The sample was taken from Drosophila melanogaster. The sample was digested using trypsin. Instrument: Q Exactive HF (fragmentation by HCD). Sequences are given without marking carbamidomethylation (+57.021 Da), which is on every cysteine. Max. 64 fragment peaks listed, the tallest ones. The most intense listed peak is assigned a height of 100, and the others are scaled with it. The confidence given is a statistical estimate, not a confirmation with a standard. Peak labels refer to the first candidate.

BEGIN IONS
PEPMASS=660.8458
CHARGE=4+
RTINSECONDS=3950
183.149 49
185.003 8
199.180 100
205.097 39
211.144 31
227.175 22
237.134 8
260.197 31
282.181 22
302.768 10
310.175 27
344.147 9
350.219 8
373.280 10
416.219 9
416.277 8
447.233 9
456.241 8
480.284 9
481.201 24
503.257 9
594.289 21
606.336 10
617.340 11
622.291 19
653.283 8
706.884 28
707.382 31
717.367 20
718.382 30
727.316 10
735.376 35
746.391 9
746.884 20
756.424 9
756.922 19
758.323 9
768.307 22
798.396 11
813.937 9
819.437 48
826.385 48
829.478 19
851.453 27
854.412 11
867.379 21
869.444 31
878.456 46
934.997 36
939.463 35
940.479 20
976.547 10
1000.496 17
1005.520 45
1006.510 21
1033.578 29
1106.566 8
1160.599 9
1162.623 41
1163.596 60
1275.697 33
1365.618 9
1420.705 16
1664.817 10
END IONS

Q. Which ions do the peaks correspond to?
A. 205.097 (b2) | 282.181 (PLA internal) | 310.175 (y2) | 350.219 (HVI internal) | 480.284 (y4) | 503.257 (y8^2+) | 617.340 (y5) | 718.382 (y6) | 727.316 (b7) | 746.391 (y14^2+) | 819.437 (y7) | 826.385 (b8) | 851.453 (y16^2+) | 939.463 (b9) | 1005.520 (y8) | 1106.566 (y9) | 1163.596 (y10) | 1420.705 (y13)

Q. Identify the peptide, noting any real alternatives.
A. GFEAGQHVIPLASGLGTWTTHAVYK (99%)

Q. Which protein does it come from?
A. Enoyl-[acyl-carrier-protein] reductase, mitochondrial (Mecr, Q9V6U9), residues 101 to 125 (shared; other genes: 1).

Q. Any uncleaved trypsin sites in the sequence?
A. Zero missed sites.

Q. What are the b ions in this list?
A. b2, b7, b8 and b9.

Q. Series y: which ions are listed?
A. y2, y4, y5, y6, y7, y8, y9, y10, y13, y14 and y16.